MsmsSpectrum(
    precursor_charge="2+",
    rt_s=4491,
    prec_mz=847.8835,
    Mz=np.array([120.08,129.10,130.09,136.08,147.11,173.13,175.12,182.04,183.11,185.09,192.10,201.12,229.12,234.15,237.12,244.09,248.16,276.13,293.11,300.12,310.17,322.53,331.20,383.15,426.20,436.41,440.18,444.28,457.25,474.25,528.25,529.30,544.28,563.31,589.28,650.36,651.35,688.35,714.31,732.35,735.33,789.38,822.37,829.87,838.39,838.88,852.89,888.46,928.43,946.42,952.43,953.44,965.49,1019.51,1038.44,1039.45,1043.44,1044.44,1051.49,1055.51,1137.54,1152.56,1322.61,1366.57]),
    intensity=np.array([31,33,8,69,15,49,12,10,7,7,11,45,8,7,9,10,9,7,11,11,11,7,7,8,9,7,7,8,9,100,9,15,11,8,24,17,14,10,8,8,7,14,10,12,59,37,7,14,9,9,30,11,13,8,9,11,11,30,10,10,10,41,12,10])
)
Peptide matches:
1. MGSPSDTMTVVDPETK, confident, 99%
Formula: C69H115N17O28S2 | Mass error: -0.8 ppm | Cleavages seen: 8 of 15 | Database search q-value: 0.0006 | Precursor neutral mass: 1693.752 Da
What each peak is: 147.11 y1 | 248.16 y2 | 474.25 y4 | 589.28 y5 | 688.35 y6 | 888.46 y8 | 1019.51 y9 | 1322.61 y12 | 129.10 y1-H2O | 130.09 y1-NH3 | 838.88 parent-H2O^2 | 300.12 internal PSD

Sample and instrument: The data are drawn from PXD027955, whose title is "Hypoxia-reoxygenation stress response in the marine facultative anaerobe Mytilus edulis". Source organism: Mytilus edulis. Sample conditions: material: digestive gland mitochondria; extract: phosphoprotein enrichment; treatment: hypoxia-reoxygenation (10 min anoxia, 15 min reoxygenation). The digesting enzyme was trypsin. Data acquired on Q Exactive.